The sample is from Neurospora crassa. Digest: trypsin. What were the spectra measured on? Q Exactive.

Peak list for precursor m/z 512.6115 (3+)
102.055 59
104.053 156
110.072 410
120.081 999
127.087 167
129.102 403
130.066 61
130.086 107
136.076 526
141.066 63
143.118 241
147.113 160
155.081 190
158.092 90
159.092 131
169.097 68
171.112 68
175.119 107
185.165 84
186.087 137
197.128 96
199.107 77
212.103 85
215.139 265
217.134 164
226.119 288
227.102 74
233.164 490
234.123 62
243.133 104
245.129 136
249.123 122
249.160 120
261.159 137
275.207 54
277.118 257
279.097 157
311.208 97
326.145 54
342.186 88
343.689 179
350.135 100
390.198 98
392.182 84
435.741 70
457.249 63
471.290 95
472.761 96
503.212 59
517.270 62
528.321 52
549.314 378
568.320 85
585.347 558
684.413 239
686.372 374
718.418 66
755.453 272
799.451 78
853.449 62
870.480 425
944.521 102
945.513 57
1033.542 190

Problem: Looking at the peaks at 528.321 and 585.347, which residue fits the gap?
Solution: That is a gap of 57.026, so it matches glycine (G) (residue mass 57.021).

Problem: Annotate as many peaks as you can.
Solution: 102.055 [imm(E)], 120.081 [imm(F)], 129.102 [y1-H2O], 130.086 [y1-NH3], 136.076 [imm(Y)], 143.118 [AV-CO internal], 147.113 [y1], 158.092 [GQ-CO internal], 171.112 [AV internal], 186.087 [GQ internal], 215.139 [EL-CO internal], 233.164 [a2], 243.133 [EL internal], 249.123 [FE-CO internal], 261.159 [b2], 277.118 [FE internal], 279.097 [YD internal], 342.186 [GQR internal], 350.135 [YDA internal], 390.198 [b3], 392.182 [LYD internal], 435.741 [y8^2], 517.270 [y9^2], 528.321 [y4], 568.320 [y5-NH3], 585.347 [y5], 684.413 [y6], 755.453 [y7], 853.449 [y8-NH3], 870.480 [y8], 1033.542 [y9]

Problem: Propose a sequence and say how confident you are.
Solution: LFELYDAVGQRPK (prob. 0.99)

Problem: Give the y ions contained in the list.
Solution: y1, y4, y5, y6, y7, y8 and y9.

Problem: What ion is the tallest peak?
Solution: The peak at m/z 120.081 is the ion imm(F), which here means the immonium ion of phenylalanine.

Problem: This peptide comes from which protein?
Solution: Glutathione S-transferase (NCU04676, Q1K6E9), residues 293 to 305.